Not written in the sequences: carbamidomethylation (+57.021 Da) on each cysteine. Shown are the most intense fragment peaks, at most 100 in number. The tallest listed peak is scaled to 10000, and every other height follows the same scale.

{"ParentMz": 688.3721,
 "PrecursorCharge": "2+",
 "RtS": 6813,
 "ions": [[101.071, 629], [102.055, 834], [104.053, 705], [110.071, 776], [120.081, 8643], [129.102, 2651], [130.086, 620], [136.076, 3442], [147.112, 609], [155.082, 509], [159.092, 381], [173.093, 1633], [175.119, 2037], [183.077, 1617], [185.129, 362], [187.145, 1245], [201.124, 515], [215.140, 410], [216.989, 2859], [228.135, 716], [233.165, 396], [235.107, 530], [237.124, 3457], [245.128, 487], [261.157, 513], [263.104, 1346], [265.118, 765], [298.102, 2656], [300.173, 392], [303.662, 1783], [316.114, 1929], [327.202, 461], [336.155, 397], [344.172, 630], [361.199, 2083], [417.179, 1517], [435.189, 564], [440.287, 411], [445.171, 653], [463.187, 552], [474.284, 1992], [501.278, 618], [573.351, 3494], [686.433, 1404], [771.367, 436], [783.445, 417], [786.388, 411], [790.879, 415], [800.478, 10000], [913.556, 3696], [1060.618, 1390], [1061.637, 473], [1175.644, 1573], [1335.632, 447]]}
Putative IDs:
* EADFINIVIWR (prob. 0.99)
Modified residues: none | Mass error: +0.0 ppm | Intensity explained: 65% | Cleavages seen: 9 of 10 | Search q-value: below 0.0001 | Precursor neutral mass: 1374.730 Da
Labelled peaks: 800.478: y6, 120.081: imm F, 913.556: y7, 573.351: y4, 298.102: b3-H2O, 361.199: y2, 175.119: y1, 474.284: y3, 316.114: b3, 173.093: a2, 183.077: b2-H2O, 1175.644: y9, 686.433: y5, 1060.618: y8, 263.104: DF internal, 102.055: a1, 228.135: IN internal, 445.171: b4-H2O, 344.172: y2-NH3, 435.189: a4, 463.187: b4, 235.107: DF-CO internal, 327.202: NIV internal, 783.445: y6-NH3, 440.287: INIV internal, 300.173: IW internal, 159.092: imm W

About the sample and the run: The material is from Streptococcus mutans serotype C. The sample: material: cytoplasmic membrane; medium: Terleckyj defined medium; genotype: wild type. The peptides come from proteins digested with trypsin. Run on Q Exactive HF.